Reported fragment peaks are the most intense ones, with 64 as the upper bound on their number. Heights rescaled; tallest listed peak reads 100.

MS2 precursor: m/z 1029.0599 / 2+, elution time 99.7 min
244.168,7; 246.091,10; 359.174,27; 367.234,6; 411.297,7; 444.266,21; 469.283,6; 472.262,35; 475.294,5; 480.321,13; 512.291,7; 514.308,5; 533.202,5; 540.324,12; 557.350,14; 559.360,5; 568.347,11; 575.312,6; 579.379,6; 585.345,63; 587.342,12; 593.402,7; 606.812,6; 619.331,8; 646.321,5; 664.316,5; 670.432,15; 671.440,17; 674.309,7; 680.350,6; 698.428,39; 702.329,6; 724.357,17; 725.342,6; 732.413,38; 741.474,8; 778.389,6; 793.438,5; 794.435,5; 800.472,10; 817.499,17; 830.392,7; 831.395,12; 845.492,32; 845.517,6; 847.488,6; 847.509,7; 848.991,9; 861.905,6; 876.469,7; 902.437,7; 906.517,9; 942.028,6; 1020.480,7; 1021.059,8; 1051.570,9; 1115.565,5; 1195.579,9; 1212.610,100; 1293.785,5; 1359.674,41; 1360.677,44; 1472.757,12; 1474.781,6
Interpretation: C[Propionamide]ALLLLFPLTAQHENFR
Assignment confidence: 0.99
Close rivals: none in contention
Modified residues: propionamide on C1; Elemental formula: C95H149N25O24S; Theoretical neutral mass: 2056.0928 Da; Protein match: Ubiquitin carboxyl-terminal hydrolase isozyme L1 (UCHL1, P09936); Position in protein: 47-63; Neutral mass: 2056.105 Da
Matched peaks: 246.091 b2; 359.174 b3; 411.297 int ALLL; 444.266 a4; 472.262 b4; 557.350 a5; 585.345 b5; 606.812 y10++; 670.432 a6; 680.350 y11++; 698.428 b6; 702.329 y5; 793.438 y13++; 817.499 a7; 830.392 y6; 845.492 b7; 906.517 y15++; 942.028 y16++; 1115.565 y9; 1195.579 y10-NH3; 1212.610 y10; 1359.674 y11; 1360.677 y11 M+1; 1472.757 y12

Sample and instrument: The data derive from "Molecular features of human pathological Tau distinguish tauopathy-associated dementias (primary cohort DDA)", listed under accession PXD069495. Source organism: Homo sapiens. The proteins had been digested by trypsin. Spectra were acquired on timsTOF Pro.